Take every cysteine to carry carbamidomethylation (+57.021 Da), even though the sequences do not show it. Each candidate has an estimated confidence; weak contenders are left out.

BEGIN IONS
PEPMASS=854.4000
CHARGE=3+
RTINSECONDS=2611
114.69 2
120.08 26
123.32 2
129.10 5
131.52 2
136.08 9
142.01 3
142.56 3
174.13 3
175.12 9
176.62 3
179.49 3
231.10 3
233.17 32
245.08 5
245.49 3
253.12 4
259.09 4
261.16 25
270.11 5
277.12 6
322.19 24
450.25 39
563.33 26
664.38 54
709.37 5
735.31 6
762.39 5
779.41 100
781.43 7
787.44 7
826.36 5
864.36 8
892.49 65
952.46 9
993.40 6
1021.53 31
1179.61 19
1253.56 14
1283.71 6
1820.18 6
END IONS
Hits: {"LFEYRN[Deamidated]QGDEEGTEIDTLQFR": "tentative", "LFEYRNQ[Deamidated]GDEEGTEIDTLQFR": "tentative"}
Species: Homo sapiens
Explained peaks (top candidate):
175.12 → y1 +R
322.19 → y2 +F
450.25 → y3 +Q
563.33 → y4 +L
664.38 → y5 +T
779.41 → y6 +D
892.49 → y7 +I
1021.53 → y8 +E
1179.61 → y10 +GT
261.16 → b2 +LF
709.37 → b5 +EYR
952.46 → b7 +N[Deamidated]Q
826.36 → b14-H2O++
233.17 → a2
231.10 → TE internal
245.08 → DE internal
259.09 → EE internal
277.12 → FE internal
120.08 → Imm-F
136.08 → Imm-Y

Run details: The specimen is from Homo sapiens. Proteins were cut into peptides with trypsin. MS2 fragmentation method: HCD.